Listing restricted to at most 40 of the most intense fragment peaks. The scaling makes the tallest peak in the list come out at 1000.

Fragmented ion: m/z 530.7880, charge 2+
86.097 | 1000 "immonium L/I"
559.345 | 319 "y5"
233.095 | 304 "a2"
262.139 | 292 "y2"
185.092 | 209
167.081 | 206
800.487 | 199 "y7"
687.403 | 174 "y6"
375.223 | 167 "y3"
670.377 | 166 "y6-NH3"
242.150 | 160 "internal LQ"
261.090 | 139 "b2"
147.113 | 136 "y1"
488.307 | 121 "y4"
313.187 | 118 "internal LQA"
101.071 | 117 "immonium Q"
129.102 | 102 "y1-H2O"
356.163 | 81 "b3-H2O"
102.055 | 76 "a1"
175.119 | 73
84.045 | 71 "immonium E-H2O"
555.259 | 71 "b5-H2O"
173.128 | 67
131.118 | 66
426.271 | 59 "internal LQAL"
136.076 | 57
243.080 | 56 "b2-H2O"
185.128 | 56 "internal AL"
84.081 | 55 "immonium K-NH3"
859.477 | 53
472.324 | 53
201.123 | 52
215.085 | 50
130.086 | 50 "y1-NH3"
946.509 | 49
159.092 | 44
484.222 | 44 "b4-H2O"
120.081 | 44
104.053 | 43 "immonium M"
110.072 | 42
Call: EMLQALIDK [99%]
Elemental formula: C46H81N11O15S | Theoretical neutral mass: 1059.5634 Da | Cleavages seen: 7 of 8 | Source protein: Argininosuccinate synthase (argG, A1AZB7) | Residues whose order the peaks leave open: E1-M2

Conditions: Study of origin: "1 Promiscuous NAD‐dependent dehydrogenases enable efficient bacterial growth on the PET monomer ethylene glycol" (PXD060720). This one is from Paracoccus denitrificans SD1. Conditions of this sample: material: cells. The enzyme used for digestion was trypsin. Spectra were recorded on Orbitrap Exploris 480 using HCD fragmentation.